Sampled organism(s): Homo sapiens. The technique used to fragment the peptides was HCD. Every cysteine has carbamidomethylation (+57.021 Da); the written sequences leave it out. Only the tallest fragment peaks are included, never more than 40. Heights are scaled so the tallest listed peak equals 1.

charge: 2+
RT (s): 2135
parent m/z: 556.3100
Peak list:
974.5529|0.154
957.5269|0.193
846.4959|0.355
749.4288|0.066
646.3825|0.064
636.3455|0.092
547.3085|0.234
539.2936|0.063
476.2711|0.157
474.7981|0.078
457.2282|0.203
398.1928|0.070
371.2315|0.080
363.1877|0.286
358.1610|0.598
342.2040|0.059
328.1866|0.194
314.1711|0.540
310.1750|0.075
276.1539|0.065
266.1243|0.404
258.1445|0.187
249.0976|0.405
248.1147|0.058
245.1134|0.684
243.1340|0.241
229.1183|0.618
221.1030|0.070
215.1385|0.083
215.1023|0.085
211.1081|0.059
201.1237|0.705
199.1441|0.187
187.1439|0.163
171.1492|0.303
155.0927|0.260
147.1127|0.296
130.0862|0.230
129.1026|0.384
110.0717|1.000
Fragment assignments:
- y_1, 147.1127
- y_2, 276.1539
- y_3, 363.1877
- y_4, 476.2711
- y_5, 547.3085
- y_6, 646.3825
- y_8, 846.4959
- y_9, 974.5529
- b_2, 266.1243
- b_6, 636.3455
- b_7, 749.4288
- y_1-H2O, 129.1026
- y_1-NH3, 130.0862
- y_2-H2O, 258.1445
- y_7-H2O^2, 371.2315
- y_9-NH3, 957.5269
- b_2-H2O, 248.1147
- b_2-NH3, 249.0976
- int(SL), 201.1237
- immonium H, 110.0717
Candidate peptides:
1) HQSLVALSEK [almost certain, 99%]
Mods: none
Theoretical neutral mass: 1110.6033 Da
Bonds covered: 8 of 9
Protein: HAUS augmin-like complex subunit 1 (HAUS1, Q96CS2)
Protein positions: 214-223
Protein's organism: Homo sapiens
Measured neutral mass: 1110.605 Da
Stretches of unproven order: S3-L4